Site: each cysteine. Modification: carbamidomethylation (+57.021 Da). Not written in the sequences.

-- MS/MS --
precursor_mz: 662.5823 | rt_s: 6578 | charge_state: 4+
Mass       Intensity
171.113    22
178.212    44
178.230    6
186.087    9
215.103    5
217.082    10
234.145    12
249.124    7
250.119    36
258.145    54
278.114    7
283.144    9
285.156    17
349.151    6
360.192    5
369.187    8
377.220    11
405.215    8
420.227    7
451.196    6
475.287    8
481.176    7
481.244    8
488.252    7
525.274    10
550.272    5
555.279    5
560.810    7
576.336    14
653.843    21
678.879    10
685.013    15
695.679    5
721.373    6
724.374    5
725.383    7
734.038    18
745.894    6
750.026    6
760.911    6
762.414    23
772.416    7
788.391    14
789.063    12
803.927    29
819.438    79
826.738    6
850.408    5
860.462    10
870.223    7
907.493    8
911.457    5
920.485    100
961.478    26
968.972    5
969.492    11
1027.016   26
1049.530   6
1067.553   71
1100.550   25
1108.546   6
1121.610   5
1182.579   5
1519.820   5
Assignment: VANYFDW(+31.99)ISYHVGRPLISQHNV
Confidence: 0.90
Runners-up: none
Modified residues: dioxidation on W7
Elemental formula: C122H175N33O34
Calculated mass: 2646.2979 Da
Mass error: +0.8 ppm
Bonds covered: 13 of 21
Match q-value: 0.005
Neutral mass: 2646.300 Da
Order not fixed by the main ion series: V1-A2, H11-V12, G13-R14, P15-S18, H20-V22
Ions assigned: {"y3": 369.187, "y4 2+": 249.124, "y8": 907.493, "y10 2+": 560.810, "y12 2+": 678.879, "y13": 1519.820, "y14 2+": 803.927, "y15 2+": 860.462, "y16 2+": 969.492, "y17 2+": 1027.016, "y17 3+": 685.013, "y18 2+": 1100.550, "y18 3+": 734.038, "y19 3+": 788.391, "b2": 171.113, "b3": 285.156, "y2-NH3": 215.103, "int ANY": 349.151}

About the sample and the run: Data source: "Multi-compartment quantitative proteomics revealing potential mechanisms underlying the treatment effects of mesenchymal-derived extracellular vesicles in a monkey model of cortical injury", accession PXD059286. Biological source: Macaca mulatta. The digesting enzyme was trypsin. Fragmentation by HCD; spectra measured on Orbitrap Fusion Lumos.